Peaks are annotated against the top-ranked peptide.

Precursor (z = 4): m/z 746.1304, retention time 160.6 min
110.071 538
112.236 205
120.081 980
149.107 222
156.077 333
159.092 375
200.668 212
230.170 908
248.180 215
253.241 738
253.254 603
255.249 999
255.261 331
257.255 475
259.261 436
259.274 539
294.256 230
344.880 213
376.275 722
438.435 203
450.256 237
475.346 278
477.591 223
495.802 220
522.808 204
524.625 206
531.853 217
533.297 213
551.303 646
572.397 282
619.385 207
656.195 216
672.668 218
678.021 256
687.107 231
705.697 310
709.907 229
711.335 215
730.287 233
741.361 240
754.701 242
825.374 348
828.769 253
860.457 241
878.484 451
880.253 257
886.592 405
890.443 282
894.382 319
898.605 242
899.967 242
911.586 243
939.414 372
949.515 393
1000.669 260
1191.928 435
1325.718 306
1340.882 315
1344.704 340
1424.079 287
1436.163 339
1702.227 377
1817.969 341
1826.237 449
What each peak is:
mz,ion
376.275,y1 +K[TMT6plex]
475.346,y2 +V
886.592,y6
450.256,b2 +[TMT6plex]-YG
551.303,b3 +T
711.335,b4 +C[Carbamidomethyl]
825.374,b5 +N
939.414,b6 +N
533.297,b3-H2O
110.071,immonium H
120.081,immonium F
159.092,immonium W
230.170,intact tag
Likeliest peptide: [TMT6plex]-YGTC[Carbamidomethyl]NNFASDWQDGHLLANLVK[TMT6plex]
Est. probability: 90%
Error: +0.6 ppm; Matched intensity: 28%; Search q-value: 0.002; From protein: Filamin (MGAL_10B000650, A0A8B6DL76); Protein positions: 256-277; Precursor neutral mass: 2980.492 Da; Order not fixed by the main ion series: Y1-G2, F7-L16, L17-L20

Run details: Sample: Mytilus galloprovincialis. Sample details: material: oocytes; multiplexed conditions: seawater control, DMSO 1.5 M, ethylene glycol 1.5 M, each cryoprotectant with flash freezing or monitored slow freezing; fraction: 6. Proteolysis: trypsin. Measurements were performed with LTQ Orbitrap Elite as the instrument.